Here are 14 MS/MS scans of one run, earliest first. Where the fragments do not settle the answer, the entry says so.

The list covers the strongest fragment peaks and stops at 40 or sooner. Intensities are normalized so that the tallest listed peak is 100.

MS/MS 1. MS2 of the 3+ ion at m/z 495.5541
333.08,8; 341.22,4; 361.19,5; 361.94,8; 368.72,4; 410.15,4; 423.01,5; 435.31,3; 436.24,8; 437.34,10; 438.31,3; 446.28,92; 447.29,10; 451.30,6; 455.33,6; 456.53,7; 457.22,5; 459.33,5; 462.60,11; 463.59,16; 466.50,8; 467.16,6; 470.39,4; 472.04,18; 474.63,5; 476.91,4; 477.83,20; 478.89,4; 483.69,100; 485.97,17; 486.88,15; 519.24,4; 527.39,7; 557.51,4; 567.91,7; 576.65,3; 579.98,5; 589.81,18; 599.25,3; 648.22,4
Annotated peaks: y5 = 519.24; b4 = 472.04; b8^2 = 483.69
Proposed peptide: RNSNPS[Phospho]TESVSAR
Certainty: 55%
Other contenders: RNSNPST[Phospho]ESVSAR 25%; RNS[Phospho]NPSTESVSAR 5%; RNSNPSTES[Phospho]VSAR 5%
The fragments leave the site open.

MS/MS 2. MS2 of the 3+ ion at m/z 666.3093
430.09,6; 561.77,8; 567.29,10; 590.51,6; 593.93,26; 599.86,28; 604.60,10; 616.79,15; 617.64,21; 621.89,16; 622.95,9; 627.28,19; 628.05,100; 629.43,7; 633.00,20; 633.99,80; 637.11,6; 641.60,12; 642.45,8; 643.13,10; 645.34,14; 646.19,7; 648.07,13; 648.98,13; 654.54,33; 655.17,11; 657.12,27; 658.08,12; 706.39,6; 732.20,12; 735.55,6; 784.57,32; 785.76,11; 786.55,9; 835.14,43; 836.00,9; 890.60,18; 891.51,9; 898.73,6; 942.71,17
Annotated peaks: y14^2 = 784.57; y15^2 = 835.14; y16^2 = 898.73; y16^3 = 599.86; y17^2 = 942.71; b4 = 430.09; b6 = 645.34; y14-98^2 = 735.55; y11^2 or b6-18 = 627.28; p-98^3 = 633.99; b6 M+1 = 646.19
Proposed peptide: ISQTSQVSIDAAHGYS[Phospho]PR
Certainty: 85%

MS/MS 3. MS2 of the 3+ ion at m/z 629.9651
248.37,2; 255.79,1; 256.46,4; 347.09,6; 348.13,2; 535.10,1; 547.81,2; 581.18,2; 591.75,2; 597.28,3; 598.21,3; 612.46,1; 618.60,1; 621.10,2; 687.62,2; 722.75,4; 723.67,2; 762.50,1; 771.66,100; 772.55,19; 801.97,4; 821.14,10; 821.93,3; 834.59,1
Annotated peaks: y14^2 = 771.66; y15^2 = 821.14; b3 = 347.09
Proposed peptide: SC[Carbamidomethyl]VPAPRPSAPDLS[Phospho]PTR
Certainty: 75%
Other contenders: SC[Carbamidomethyl]VPAPRPS[Phospho]APDLSPTR 5%; SC[Carbamidomethyl]VPAPRPSAPDLSPT[Phospho]R 5%
The fragments leave the site open.

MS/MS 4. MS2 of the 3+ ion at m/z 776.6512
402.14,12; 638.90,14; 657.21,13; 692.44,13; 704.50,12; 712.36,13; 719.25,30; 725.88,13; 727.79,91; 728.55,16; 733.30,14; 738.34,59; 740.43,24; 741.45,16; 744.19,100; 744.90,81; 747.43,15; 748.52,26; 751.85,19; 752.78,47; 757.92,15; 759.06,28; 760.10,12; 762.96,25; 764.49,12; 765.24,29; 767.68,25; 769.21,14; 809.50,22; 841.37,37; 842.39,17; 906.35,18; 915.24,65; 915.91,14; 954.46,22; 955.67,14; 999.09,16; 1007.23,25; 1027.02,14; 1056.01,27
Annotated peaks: y6 = 740.43; y7 = 841.37; y8 = 954.46; y16^2 = 915.24; y18^2 = 1056.01; y18^3 = 704.50; y19^3 = 757.92; b6 = 712.36; b18^2 = 1027.02; b4-98 = 402.14; b9-18 or y18-98^2 = 1007.23; p-98^3 = 744.19; y7 M+1 = 842.39
Proposed peptide: GC[Carbamidomethyl]DS[Phospho]PDPDTSYVLTPHTEEK
Certainty: 80%

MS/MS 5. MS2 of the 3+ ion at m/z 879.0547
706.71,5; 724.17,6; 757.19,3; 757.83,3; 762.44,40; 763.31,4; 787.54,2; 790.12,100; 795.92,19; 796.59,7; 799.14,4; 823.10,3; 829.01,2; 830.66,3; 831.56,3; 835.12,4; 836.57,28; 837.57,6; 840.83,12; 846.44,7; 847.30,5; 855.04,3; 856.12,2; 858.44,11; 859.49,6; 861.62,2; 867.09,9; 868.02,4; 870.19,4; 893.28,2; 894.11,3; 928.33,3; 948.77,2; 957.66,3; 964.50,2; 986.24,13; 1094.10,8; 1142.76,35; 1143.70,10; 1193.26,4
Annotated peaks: y8 = 858.44; y14^2 = 836.57; y16^2 = 957.66; y17^2 = 986.24; y20^2 = 1142.76; y20^3 = 762.44; y21^2 = 1193.26; y21^3 = 795.92; b9 = 964.50; b15-98^2 = 840.83; y8 M+1 = 859.49
Proposed peptide: YSTPSEGEIPERYST[Phospho]PSGEALER
Certainty: 45%
Other contenders: YSTPSEGEIPERYS[Phospho]TPSGEALER 25%; YSTPSEGEIPERY[Phospho]STPSGEALER 15%; YSTPSEGEIPERYSTPS[Phospho]GEALER 5%
The fragments leave the site open.

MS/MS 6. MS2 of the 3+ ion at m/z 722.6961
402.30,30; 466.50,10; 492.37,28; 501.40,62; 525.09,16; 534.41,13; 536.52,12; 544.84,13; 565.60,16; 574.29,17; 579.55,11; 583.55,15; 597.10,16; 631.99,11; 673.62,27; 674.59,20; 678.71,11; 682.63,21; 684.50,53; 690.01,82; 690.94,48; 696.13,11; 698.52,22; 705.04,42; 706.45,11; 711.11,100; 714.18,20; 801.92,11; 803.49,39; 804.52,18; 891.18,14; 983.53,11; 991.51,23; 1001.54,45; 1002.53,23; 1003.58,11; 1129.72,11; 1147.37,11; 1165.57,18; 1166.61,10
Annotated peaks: y6 = 706.45; y7 = 803.49; y7^2 = 402.30; y9 = 1001.54; y9^2 = 501.40; y10^2 = 544.84; b9 = 991.51; b11 = 1165.57; b11^2 = 583.55; b12^2 = 631.99; b13^2 = 682.63; b11-98^2 = 534.41; b11-18^2 = 574.29; b18-98^2 or y17-18^2 = 891.18; y18^2 or y9-18 = 983.53; p-98^3 = 690.01; y7 M+1 = 804.52; y9 M+1 = 1002.53; b11 M+1 = 1166.61
Proposed peptide: SLS[Phospho]PAKEVVSSPTPESTTLR
Certainty: 75%
Other contenders: S[Phospho]LSPAKEVVSSPTPESTTLR 10%
The fragments leave the site open.

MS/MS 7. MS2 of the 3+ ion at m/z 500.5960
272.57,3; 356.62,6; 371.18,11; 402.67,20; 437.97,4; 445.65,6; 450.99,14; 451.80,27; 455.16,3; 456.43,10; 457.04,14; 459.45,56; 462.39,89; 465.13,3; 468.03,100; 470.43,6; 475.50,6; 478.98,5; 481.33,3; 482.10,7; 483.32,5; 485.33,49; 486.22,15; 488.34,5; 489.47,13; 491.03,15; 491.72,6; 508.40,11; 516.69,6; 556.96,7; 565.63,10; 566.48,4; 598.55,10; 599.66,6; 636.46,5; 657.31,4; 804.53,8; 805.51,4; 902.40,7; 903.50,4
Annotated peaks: y3 = 371.18; y4 = 485.33; y5 = 598.55; b8 = 902.40; b8^2 = 451.80; b10^2 = 565.63; b6-18 = 657.31; b8-98 = 804.53; b8-98^2 = 402.67; b9-98^2 = 459.45; b5 or b9^2 = 508.40; p-98^3 = 468.03; y4 M+1 = 486.22; b8-98 M+1 = 805.51; b8 M+1 = 903.50
Proposed peptide: LVHTGS[Phospho]LNINVPR
Certainty: 75%
Other contenders: LVHT[Phospho]GSLNINVPR 20%
The fragments leave the site open.

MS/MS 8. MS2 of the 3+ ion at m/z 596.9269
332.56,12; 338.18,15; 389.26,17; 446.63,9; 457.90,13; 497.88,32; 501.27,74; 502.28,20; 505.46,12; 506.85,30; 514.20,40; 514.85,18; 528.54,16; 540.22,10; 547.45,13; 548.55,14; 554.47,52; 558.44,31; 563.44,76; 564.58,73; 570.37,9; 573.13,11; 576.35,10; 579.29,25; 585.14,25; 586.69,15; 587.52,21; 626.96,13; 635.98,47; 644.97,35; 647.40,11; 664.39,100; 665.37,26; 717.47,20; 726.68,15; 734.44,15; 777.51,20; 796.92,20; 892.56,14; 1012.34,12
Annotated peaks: y2 = 338.18; y3 = 501.27; y4 = 664.39; y5 = 777.51; y5^2 = 389.26; y6 = 892.56; y7^2 = 528.54; b6 = 734.44; b8 = 1012.34; b8^2 = 506.85; b9^2 = 563.44; b10^2 = 644.97; b11^2 = 726.68; y4-17 = 647.40; b8-98^2 = 457.90; b8-18^2 = 497.88; b9-98^2 = 514.20; b9-18^2 = 554.47; b10-18^2 = 635.98; b11-18^2 or y11-98^2 = 717.47; y3 M+1 = 502.28; y4 M+1 = 665.37
Proposed peptide: RTPS[Phospho]PDYDLYYYR
Certainty: 80%
Other contenders: RT[Phospho]PSPDYDLYYYR 15%
The fragments leave the site open.

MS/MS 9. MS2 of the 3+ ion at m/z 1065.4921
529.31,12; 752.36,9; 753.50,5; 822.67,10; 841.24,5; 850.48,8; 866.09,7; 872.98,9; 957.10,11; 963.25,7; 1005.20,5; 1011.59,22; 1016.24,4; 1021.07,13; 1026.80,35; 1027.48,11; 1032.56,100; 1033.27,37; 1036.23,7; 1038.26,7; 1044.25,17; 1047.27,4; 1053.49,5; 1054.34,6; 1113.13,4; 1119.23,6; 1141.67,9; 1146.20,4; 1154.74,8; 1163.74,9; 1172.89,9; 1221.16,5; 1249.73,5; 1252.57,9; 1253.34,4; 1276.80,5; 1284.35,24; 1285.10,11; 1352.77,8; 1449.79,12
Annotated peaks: y5 = 529.31; y8 = 850.48; y14 = 1352.77; y15 = 1449.79; y17^2 = 822.67; y23^2 = 1119.23; y8-98 = 752.36; b22-18^2 = 1027.48; b28-98^2 = 1285.10; p-98^3 = 1032.56
Proposed peptide: QVMGPSGPGFHGNVVSGHPASAATTPGS[Phospho]PSLGR
Certainty: 75%

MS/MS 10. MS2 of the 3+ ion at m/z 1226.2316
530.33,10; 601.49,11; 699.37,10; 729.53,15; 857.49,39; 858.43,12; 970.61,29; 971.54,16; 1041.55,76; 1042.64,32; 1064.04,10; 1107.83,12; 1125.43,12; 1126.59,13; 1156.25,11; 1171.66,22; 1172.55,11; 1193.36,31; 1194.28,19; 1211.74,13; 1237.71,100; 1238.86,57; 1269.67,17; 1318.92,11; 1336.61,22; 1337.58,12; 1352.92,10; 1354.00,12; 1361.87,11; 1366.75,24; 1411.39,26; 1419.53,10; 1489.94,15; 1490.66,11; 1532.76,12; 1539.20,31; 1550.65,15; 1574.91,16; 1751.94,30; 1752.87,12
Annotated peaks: y4 = 530.33; y5 = 601.49; y6 = 729.53; y7 = 857.49; y8 = 970.61; y9 = 1041.55; y11 = 1237.71; y12 = 1366.75; y18^2 = 1064.04; y28^2 = 1574.91; b7 = 699.37; b13 = 1336.61; b15 = 1550.65; b21^2 = 1156.25; b24^2 = 1318.92; b25^2 = 1354.00; b12-98 = 1125.43; b14-18 = 1419.53; b15-18 = 1532.76; b22-18^2 = 1211.74; b26-98^2 = 1361.87; y26^2 or b28-98^2 = 1489.94; b32^2 or y32-18^2 = 1751.94; p-98^3 = 1193.36; y7 M+1 = 858.43; y8 M+1 = 971.54; y9 M+1 = 1042.64; y11 M+1 = 1238.86; b13 M+1 = 1337.58
Proposed peptide: RGNNSAVGS[Phospho]NADLTIEEDEEEEPVALQQAQQVR
Certainty: 85%
Other contenders: RGNNS[Phospho]AVGSNADLTIEEDEEEEPVALQQAQQVR 10%
The fragments leave the site open.

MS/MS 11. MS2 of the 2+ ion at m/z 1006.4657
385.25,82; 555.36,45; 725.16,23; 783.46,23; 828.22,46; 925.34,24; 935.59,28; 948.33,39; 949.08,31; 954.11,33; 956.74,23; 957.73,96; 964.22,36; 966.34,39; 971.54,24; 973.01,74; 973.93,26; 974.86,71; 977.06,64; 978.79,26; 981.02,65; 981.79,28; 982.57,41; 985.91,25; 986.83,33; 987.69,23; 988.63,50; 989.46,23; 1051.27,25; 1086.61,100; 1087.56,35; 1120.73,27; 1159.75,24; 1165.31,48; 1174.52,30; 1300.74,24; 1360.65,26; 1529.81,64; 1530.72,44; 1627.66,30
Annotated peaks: y3 = 385.25; y5 = 555.36; y7 = 783.46; y10 = 1086.61; y12 = 1300.74; b15 = 1627.66; b8-98 = 828.22; b15-98 = 1529.81; p-98^2 = 957.73; y10 M+1 = 1087.56; b15-98 M+1 = 1530.72
Proposed peptide: S[Phospho]TQDLSDVSTDEVGIPLR
Certainty: 60%
Other contenders: STQDLS[Phospho]DVSTDEVGIPLR 20%; ST[Phospho]QDLSDVSTDEVGIPLR 5%
The fragments leave the site open.

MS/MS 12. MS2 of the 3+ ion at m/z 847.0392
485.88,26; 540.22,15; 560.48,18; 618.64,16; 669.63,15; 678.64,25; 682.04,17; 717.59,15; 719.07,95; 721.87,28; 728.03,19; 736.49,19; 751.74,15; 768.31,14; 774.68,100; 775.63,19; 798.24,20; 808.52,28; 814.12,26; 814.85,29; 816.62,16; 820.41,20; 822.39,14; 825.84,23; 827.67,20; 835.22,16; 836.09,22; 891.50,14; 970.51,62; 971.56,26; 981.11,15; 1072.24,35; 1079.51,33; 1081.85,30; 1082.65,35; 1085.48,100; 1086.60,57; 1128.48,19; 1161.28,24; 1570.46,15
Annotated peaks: y4 = 560.48; y6 = 774.68; y8 = 970.51; y8^2 = 485.88; y9 = 1085.48; y13^2 = 751.74; y19^2 = 1081.85; b13^2 = 728.03; b19^2 = 1072.24; b11-18^2 = 618.64; b13-18^2 = 719.07; b14-98^2 = 736.49; b12^2 or b13-98^2 = 678.64; p-98^3 = 814.85; y6 M+1 = 775.63; y8 M+1 = 971.56; y9 M+1 = 1086.60
Proposed peptide: S[Phospho]LPEESGEETDTVDPVTLYSYK
Certainty: 45%
Other contenders: SLPEES[Phospho]GEETDTVDPVTLYSYK 40%
The fragments leave the site open.

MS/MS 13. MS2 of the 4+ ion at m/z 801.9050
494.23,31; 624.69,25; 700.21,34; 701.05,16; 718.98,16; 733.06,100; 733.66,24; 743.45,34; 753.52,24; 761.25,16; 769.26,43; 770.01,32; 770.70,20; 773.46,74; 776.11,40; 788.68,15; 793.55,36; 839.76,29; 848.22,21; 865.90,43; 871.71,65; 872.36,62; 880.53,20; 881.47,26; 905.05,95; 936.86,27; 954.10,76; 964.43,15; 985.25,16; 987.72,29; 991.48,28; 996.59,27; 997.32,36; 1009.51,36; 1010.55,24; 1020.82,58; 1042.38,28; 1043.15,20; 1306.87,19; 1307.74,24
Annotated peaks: y4 = 494.23; y7 = 793.55; y8 = 880.53; y9 = 1009.51; b19^2 = 985.25; b20^2 = 1042.38; b21^3 = 733.06; b22^3 = 776.11; b25^2 = 1306.87; b28^3 = 996.59; y9-18 = 991.48; b6 or b19-98^3 = 624.69; b18-98^2 or b25^3 = 871.71; y9 M+1 = 1010.55
Proposed peptide: ARVPTVPPRPGSSLS[Phospho]GSIENLESEAVFEAK
Certainty: 25%
Other contenders: ARVPTVPPRPGSSLSGS[Phospho]IENLESEAVFEAK 20%; ARVPTVPPRPGSS[Phospho]LSGSIENLESEAVFEAK 20%; ARVPTVPPRPGS[Phospho]SLSGSIENLESEAVFEAK 20%
The fragments leave the site open.

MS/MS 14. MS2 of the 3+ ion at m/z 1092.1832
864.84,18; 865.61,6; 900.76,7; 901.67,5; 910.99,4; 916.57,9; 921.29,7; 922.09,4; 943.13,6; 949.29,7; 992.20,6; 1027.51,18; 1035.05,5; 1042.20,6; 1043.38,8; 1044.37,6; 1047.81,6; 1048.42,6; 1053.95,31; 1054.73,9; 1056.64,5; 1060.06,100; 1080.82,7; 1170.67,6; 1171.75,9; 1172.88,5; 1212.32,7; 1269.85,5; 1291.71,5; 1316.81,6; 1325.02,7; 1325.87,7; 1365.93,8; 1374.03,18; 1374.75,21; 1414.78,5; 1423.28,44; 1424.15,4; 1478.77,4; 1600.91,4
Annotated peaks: y8 = 900.76; y10 = 1056.64; y11 = 1170.67; y12 = 1269.85; y16^2 = 864.84; y17^2 = 921.29; y19^2 = 1042.20; y25^3 = 916.57; y25^2 or y26-98^2 = 1374.03
Proposed peptide: ATEEPS[Phospho]GTGS[Phospho]DELIKSDQVNGVLVLSLLDK
Certainty: 25%
Other contenders: ATEEPS[Phospho]GT[Phospho]GSDELIKSDQVNGVLVLSLLDK 25%; AT[Phospho]EEPS[Phospho]GTGSDELIKSDQVNGVLVLSLLDK 10%; ATEEPSGT[Phospho]GS[Phospho]DELIKSDQVNGVLVLSLLDK 10%
The fragments leave the site open.

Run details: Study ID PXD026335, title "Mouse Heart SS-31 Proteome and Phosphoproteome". Source organism: Mus musculus. Sample conditions: material: heart; extract: phosphopeptide enrichment (Fe-IMAC); method: LTQ Orbitrap Velos, CID ion trap MS/MS. Protease used: trypsin. The method of fragmentation was CID. The fragment scans are low resolution (about ±0.5 m/z).